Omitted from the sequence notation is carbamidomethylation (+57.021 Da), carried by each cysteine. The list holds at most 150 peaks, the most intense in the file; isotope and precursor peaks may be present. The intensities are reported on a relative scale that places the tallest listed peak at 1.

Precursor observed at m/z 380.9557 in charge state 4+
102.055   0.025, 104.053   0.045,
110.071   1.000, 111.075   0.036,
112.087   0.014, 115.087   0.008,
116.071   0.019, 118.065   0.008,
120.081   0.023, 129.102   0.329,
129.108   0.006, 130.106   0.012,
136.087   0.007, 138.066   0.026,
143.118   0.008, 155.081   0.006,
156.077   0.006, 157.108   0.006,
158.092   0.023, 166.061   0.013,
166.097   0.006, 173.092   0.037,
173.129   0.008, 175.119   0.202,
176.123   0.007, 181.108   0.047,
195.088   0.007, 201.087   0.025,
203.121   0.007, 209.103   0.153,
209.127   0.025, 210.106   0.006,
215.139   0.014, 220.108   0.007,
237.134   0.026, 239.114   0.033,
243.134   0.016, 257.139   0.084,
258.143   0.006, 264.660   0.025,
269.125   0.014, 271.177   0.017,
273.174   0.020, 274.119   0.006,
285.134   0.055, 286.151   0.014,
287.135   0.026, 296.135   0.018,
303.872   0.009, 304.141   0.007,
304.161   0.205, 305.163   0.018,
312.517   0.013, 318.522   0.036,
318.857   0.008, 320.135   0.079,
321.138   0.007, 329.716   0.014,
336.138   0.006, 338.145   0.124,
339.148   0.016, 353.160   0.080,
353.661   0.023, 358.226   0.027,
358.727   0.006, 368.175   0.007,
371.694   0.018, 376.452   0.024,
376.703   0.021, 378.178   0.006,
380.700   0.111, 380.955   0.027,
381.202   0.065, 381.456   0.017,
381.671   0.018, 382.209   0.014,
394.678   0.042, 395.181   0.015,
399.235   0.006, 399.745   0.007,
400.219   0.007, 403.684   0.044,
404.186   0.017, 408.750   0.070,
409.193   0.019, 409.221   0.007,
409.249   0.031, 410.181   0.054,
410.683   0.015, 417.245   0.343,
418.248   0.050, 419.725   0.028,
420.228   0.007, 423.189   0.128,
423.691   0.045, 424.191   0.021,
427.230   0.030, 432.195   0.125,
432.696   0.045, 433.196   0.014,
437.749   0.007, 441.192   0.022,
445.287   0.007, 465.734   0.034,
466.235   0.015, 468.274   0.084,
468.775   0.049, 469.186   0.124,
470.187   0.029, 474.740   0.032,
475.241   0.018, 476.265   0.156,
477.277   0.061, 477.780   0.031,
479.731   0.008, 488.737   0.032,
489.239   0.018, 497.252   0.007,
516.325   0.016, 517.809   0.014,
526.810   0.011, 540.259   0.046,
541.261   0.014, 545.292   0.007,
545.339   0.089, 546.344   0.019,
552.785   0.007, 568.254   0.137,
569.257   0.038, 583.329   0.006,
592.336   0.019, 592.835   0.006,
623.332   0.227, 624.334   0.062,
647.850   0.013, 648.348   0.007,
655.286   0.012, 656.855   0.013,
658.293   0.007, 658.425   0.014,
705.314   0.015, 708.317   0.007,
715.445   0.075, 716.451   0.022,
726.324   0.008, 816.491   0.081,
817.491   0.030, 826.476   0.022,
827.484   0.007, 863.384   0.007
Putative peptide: HAEMVHTGLKLER [near certain]
Mods: none | Theoretical neutral mass: 1519.7929 Da | Precursor error: +0.5 ppm | Matched intensity: 73% | Backbone bonds with an ion: 11 of 12 | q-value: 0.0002 | Observed mass: 1519.794 Da
Ion assignments: 102.055: E immonium, 104.053: M immonium, 110.071: H immonium, 111.075: H immonium iso1, 112.087: R-NH3 immonium, 157.108: y1-H2O, 158.092: y1-NH3, 173.092: AE-CO internal, 175.119: y1, 176.123: y1 iso1, 181.108: a2, 201.087: AE internal, 209.103: b2, 209.127: y3(2+), 210.106: b2 iso1, 215.139: LE-CO internal, 237.134: VH internal, 239.114: HT internal, 243.134: LE internal, 264.660: y4-NH3(2+), 273.174: y4(2+), 286.151: y2-H2O, 287.135: y2-NH3, 296.135: HTG internal, 304.161: y2, 305.163: y2 iso1, 318.522: y8(3+), 318.857: y8(3+) iso1, 320.135: b3-H2O, 321.138: b3-H2O iso1, 329.716: y5(2+), 338.145: b3, 339.148: b3 iso1, 353.160: b6(2+), 353.661: b6(2+) iso1, 358.226: y6(2+), 358.727: y6(2+) iso1, 368.175: MVH internal, 376.452: p-H2O(4+), 376.703: p-H2O(4+) iso1, 380.955: p(4+), 394.678: b7-H2O(2+), 395.181: b7-H2O(2+) iso1, 399.235: y3-H2O, 399.745: y7-H2O(2+), 400.219: y3-NH3, 403.684: b7(2+), 404.186: b7(2+) iso1, 408.750: y7(2+), 409.221: HTGL internal, 409.249: y7(2+) iso1, 417.245: y3, 418.248: y3 iso1, 423.189: b8-H2O(2+), 423.691: b8-H2O(2+) iso1, 424.191: b8-H2O(2+) iso2, 432.195: b8(2+), 432.696: b8(2+) iso1, 433.196: b8(2+) iso2, 441.192: a4, 468.274: y8-H2O(2+), 468.775: y8-H2O(2+) iso1, 469.186: b4, 470.187: b4 iso1, 477.277: y8(2+), 477.780: y8(2+) iso1, 479.731: b9-H2O(2+), 488.737: b9(2+), 489.239: b9(2+) iso1, 517.809: y9-H2O(2+), 526.810: y9(2+), 540.259: a5, 541.261: a5 iso1, 545.339: y4, 546.344: y4 iso1, 552.785: b10(2+), 568.254: b5, 569.257: b5 iso1, 583.329: y10-H2O(2+), 592.336: y10(2+), 592.835: y10(2+) iso1, 647.850: y11-H2O(2+), 648.348: y11-H2O(2+) iso1, 656.855: y11(2+), 658.425: y5, 705.314: b6, 715.445: y6, 716.451: y6 iso1, 816.491: y7, 817.491: y7 iso1, 863.384: b8

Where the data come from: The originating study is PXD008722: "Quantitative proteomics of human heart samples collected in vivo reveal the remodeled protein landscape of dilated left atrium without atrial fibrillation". organism=Homo sapiens. Experimental condition: material: right atrium biopsy; clinical group: mitral valve regurgitation; fraction: 1. Digestion was done with trypsin. Instrument = Q Exactive; fragmentation = HCD.